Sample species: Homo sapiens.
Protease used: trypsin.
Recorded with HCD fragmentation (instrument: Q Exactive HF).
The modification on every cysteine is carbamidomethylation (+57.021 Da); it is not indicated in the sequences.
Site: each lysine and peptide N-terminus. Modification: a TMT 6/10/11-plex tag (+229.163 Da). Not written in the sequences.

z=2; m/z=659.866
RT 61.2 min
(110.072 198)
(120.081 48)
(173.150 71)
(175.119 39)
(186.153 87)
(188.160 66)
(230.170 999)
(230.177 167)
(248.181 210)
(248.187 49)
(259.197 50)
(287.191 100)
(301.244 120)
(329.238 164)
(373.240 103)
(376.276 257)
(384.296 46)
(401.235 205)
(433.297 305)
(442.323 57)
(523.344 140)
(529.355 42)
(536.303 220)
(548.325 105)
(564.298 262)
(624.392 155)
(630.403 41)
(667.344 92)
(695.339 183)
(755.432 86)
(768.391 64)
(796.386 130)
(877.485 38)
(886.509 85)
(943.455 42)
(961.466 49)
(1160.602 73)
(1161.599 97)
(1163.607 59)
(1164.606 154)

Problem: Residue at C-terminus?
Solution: Lysine, written K.

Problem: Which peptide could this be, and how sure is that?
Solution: GNYMTFK
Confidence: 99%
Runners-up: none

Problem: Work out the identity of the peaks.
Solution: intact tag = 230.170 | b3+ = 564.298 | y1+ = 376.276 | a3+ = 536.303 | b2+ = 401.235 | b4+ = 695.339 | y3+ = 624.392 | y2+ = 523.344 | b5+ = 796.386 | a2+ = 373.240 | b1+ = 287.191 | a4+ = 667.344 | y4+ = 755.432 | a5+ = 768.391 | a1+ = 259.197 | Imm-F = 120.081 | b6+ = 943.455